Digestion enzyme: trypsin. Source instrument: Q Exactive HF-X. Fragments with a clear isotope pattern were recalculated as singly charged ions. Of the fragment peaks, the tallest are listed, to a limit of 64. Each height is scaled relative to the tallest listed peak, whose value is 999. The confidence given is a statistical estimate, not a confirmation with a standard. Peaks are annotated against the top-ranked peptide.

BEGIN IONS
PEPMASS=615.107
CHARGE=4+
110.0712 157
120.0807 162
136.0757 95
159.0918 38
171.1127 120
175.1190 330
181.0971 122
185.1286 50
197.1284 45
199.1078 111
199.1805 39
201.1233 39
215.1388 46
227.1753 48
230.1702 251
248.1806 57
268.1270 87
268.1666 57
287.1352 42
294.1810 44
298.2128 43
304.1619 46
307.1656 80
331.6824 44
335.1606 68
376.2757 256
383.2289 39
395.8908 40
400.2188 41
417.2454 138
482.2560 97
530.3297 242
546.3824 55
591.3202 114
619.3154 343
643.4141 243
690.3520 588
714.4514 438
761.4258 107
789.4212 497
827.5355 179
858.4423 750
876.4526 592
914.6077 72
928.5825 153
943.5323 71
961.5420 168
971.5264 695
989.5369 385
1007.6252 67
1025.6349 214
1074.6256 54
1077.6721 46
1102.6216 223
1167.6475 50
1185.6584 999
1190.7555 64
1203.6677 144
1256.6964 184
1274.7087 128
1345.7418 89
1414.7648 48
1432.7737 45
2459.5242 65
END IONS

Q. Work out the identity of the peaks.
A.
  175.1190 y1
  304.1619 y2
  417.2454 y3
  530.3297 y4
  643.4141 y5
  714.4514 y6
  827.5355 y7
  928.5825 y8
  1025.6349 y9
  482.2560 b2
  619.3154 b3
  690.3520 b4
  789.4212 b5
  876.4526 b6
  989.5369 b7
  1102.6216 b8
  1203.6677 b9
  1274.7087 b10
  1345.7418 b11
  1432.7737 b12
  287.1352 y2-NH3
  400.2188 y3-NH3
  1007.6252 y9-H2O
  858.4423 b6-H2O
  971.5264 b7-H2O
  1185.6584 b9-H2O
  1256.6964 b10-H2O
  1414.7648 b12-H2O
  591.3202 a3
  761.4258 a5
  961.5420 a7
  1074.6256 a8
  171.1127 internal AV
  181.0971 internal PT-H2O
  185.1286 internal IA
  197.1284 internal LT-H2O
  199.1078 internal PT
  199.1805 internal LL-CO
  201.1233 internal SL
  215.1388 internal LT
  227.1753 internal LL
  298.2128 internal IAL
  383.2289 internal PTIA
  110.0712 immonium H
  230.1702 whole tag

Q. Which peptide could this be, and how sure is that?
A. (+229.16)-HDHAVSLLTAASPTIALLLER - 99%

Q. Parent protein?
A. Protein scribble homolog (SCRIB, Q14160), residues 928 to 948.

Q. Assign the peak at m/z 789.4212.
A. m/z 789.4212 corresponds to b5, i.e. the first 5 residues (HDHAV), charge 1+.